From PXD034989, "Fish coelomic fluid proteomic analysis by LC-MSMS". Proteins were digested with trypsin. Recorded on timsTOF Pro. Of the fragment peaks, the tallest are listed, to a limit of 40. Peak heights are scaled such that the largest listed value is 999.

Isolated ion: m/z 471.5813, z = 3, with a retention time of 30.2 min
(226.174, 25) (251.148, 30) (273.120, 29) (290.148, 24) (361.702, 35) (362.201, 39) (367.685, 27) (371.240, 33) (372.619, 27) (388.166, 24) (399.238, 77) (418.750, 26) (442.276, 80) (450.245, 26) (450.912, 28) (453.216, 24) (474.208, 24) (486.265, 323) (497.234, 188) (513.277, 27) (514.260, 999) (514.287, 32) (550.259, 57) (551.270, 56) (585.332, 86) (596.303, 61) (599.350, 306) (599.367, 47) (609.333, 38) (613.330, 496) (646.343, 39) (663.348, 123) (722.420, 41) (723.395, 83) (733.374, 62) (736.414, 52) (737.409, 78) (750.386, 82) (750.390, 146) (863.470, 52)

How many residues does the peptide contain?
11 residues in total.

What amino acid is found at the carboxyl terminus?
It is arginine (R).

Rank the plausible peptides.
* RIEDVHLLM[Oxidation]DR (confidence 99%)

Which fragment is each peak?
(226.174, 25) [unassigned] (251.148, 30) [int. HL] (273.120, 29) [y2-NH3] (290.148, 24) [y2] (361.702, 35) [unassigned] (362.201, 39) [unassigned] (367.685, 27) [unassigned] (371.240, 33) [a3] (372.619, 27) [unassigned] (388.166, 24) [unassigned] (399.238, 77) [b3] (418.750, 26) [unassigned] (442.276, 80) [unassigned] (450.245, 26) [y7^2] (450.912, 28) [unassigned] (453.216, 24) [unassigned] (474.208, 24) [unassigned] (486.265, 323) [a4] (497.234, 188) [b4-NH3] (513.277, 27) [unassigned] (514.260, 999) [b4] (514.287, 32) [unassigned] (550.259, 57) [y4] (551.270, 56) [unassigned] (585.332, 86) [a5] (596.303, 61) [b5-NH3] (599.350, 306) [y5-CH4SO] (599.367, 47) [unassigned] (609.333, 38) [unassigned] (613.330, 496) [b5] (646.343, 39) [unassigned] (663.348, 123) [y5] (722.420, 41) [unassigned] (723.395, 83) [unassigned] (733.374, 62) [b6-NH3] (736.414, 52) [y6-CH4SO] (737.409, 78) [unassigned] (750.386, 82) [unassigned] (750.390, 146) [b6] (863.470, 52) [b7]

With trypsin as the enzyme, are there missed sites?
It contains 1, located after R1.

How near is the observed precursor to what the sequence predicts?
Calc. m/z 471.5820, error -1.5 ppm.

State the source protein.
Ectonucleotide pyrophosphatase/phosphodiesterase family member 2 isoform X1 (enpp2l, A0A6P6LXC1, Carassius auratus), residues 457 to 467; it is shared, with other genes numbering 25.

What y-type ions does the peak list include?
y2, y4, y5 and y7.